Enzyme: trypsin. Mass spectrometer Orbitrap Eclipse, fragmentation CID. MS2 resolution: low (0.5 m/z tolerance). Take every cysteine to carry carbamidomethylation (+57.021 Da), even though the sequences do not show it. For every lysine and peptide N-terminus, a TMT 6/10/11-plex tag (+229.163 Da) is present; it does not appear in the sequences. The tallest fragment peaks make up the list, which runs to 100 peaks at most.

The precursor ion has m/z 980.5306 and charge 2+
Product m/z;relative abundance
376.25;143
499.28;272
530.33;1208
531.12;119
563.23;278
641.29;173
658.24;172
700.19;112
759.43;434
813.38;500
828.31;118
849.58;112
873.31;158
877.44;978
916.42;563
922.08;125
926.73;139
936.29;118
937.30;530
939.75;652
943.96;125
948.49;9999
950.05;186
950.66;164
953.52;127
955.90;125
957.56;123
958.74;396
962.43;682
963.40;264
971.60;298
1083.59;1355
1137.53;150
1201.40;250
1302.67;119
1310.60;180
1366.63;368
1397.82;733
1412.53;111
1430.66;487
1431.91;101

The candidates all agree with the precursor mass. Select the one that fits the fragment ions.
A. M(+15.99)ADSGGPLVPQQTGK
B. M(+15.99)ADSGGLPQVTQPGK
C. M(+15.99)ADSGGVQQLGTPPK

Option B. Matched b and y fragment ions: 4 for A, 12 for B and 4 for C.

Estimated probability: 99%
What each peak is:
- y8, 1083.59
- y3, 530.33
- b7, 877.44
- y12, 1397.82
- b12, 1430.66
- y5, 759.43
- prec-H2O^2, 971.60
- b3, 563.23
- y1, 376.25